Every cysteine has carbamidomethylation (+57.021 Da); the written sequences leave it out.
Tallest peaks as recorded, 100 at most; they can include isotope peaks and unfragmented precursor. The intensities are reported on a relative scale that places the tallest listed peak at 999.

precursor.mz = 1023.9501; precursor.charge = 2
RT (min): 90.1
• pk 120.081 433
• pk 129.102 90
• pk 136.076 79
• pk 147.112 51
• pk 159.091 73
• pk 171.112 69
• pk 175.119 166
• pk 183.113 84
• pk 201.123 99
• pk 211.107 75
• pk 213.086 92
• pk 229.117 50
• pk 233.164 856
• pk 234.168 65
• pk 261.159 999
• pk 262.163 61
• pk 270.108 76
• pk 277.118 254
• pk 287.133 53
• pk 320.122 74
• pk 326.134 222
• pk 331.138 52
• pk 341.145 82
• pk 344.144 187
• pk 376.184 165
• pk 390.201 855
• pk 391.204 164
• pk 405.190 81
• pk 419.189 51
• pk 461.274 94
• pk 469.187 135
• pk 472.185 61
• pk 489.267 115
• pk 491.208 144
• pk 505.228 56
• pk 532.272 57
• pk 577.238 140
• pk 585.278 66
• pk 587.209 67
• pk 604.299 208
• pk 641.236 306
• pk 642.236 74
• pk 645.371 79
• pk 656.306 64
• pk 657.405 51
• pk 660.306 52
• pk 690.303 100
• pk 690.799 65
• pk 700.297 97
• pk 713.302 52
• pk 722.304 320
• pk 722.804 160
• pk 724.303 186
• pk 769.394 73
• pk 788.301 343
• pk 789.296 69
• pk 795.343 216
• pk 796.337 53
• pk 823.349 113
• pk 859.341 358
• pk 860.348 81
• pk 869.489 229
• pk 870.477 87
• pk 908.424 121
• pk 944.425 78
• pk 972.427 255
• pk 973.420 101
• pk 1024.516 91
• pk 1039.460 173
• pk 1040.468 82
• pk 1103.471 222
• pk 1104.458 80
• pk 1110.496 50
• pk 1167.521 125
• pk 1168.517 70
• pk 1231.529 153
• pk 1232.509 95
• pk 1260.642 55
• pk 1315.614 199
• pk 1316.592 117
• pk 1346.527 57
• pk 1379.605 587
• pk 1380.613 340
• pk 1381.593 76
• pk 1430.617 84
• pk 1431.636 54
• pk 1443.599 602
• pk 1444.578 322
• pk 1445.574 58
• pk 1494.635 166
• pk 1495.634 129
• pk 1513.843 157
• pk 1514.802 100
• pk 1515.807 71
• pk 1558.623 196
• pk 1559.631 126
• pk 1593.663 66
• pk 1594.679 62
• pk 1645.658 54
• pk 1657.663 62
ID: LFEVDPDGAMLAFGDM[Oxidation]M[Oxidation]R
Match confidence: secure, 99%
Runners-up: none found
Mods: oxidation on M16 and oxidation on M17
Formula: C88H135N21O29S3
Mass error: -2.0 ppm
Intensity explained: 75%
Bonds covered: 13 of 17
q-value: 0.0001
Protein: Acyl-[acyl-carrier-protein] desaturase (AXG93_4548s1100, A0A176W9S2)
Precursor neutral mass: 2045.886 Da
Order not shown by the fragments: L1-F2, G8-A9, G14-D15
Interpreted peaks: imm. F (120.08); y1 (175.12); EV-CO internal (201.12); EV-H2O internal (211.11); DP internal (213.09); EV internal (229.12); a2 (233.16); a2 isotope (234.17); b2 (261.16); b2 isotope (262.16); PDG internal (270.11); FE internal (277.12); FGD internal (320.12); EVD-H2O internal (326.13); PDGA internal (341.15); EVD internal (344.14); FEV internal (376.18); b3 (390.20); b3 isotope (391.20); y3-CH4SO (405.19); a4 (461.27); y3 (469.19); PDGAM internal (472.19); b4 (489.27); y5-CH4SO (577.24); b5 (604.30); y5 (641.24); y5 isotope (642.24); y13-CH4SO²⁺ (690.30); y13-CH4SO²⁺ isotope (690.80); y13-H2O²⁺ (713.30); y13²⁺ (722.30); y13²⁺ isotope (722.80); y6-CH4SO (724.30); y6 (788.30); y7-CH4SO (795.34); y7 (859.34); y7 isotope (860.35); y8-CH4SO (908.42); b9 (944.43); y8 (972.43); y9-CH4SO (1039.46); y9-CH4SO isotope (1040.47); y9 (1103.47); y10-CH4SO (1110.50); y11-CH4SO (1167.52); y11-CH4SO isotope (1168.52); y11 (1231.53); y12 (1346.53); y13-CH4SO (1379.61); y13-CH4SO isotope (1380.61); y13 (1443.60); y14-CH4SO (1494.64); y14-CH4SO isotope (1495.63); y14 (1558.62); y14 isotope (1559.63)

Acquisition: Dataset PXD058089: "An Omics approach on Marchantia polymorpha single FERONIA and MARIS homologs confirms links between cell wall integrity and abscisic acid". The sample originates from Marchantia polymorpha. Conditions of this sample: run type: fraction series; material: thallus with rhizoids; pooled conditions: Tak-1, Tak-2, Mpfer-1, Mpmri-1; extract: strong cation exchange fractionation; fraction: SCX fraction 7. Protease: trypsin. Spectra were acquired by HCD fragmentation; the instrument was Q Exactive Plus.